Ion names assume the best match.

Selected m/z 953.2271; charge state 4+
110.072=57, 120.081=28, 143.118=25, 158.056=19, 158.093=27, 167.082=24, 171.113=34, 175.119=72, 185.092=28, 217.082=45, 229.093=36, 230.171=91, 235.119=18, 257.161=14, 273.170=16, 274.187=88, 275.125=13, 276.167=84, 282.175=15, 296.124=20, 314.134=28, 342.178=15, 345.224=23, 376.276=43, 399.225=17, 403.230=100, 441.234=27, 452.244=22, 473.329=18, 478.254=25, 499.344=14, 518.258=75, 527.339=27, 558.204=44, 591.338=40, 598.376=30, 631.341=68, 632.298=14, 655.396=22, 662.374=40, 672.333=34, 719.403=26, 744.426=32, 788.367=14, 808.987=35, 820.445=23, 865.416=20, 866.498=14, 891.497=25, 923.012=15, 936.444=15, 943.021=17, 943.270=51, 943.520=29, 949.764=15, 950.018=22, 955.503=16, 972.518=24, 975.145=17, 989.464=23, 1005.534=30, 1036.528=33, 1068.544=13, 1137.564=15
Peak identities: 110.072 = immonium H, 120.081 = immonium F, 158.093 = y1-NH3, 167.082 = internal PS-H2O, 175.119 = y1, 185.092 = internal PS, 217.082 = internal TD, 230.171 = whole tag, 235.119 = internal HP, 257.161 = y2-NH3, 274.187 = y2, 275.125 = internal HH, 296.124 = internal DTP-H2O, 314.134 = internal DTP, 403.230 = y3, 478.254 = b2, 518.258 = y4, 527.339 = b3-CH4SO, 558.204 = internal PSEED, 591.338 = b3, 598.376 = b4-CH4SO, 631.341 = y5, 655.396 = b5-CH4SO, 662.374 = b4, 719.403 = b5, 744.426 = y6, 820.445 = b6, 891.497 = y7, 972.518 = b8-CH4SO, 1005.534 = y8, 1036.528 = b8, 1137.564 = b9
Suggested sequence: [+229.1629]-M[+15.9949]TIAGTTDTPTDVTHHPIPSEEDINFILN[+0.9840]EVR
Conf.: good
Mods: a TMT 6/10/11-plex tag on the N-terminus, oxidation on M1 and deamidation on N29
Monoisotopic mass: 3808.8668 Da
Intensity explained: 61%
Measured neutral mass: 3808.879 Da
Residues the ladder does not order: M1-T2, T7-D8, P10-I24

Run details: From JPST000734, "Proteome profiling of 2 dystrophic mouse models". The sample analysed here came from Mus musculus. Proteins were digested with trypsin. Tandem mass spectra were obtained on Q Exactive by means of HCD fragmentation.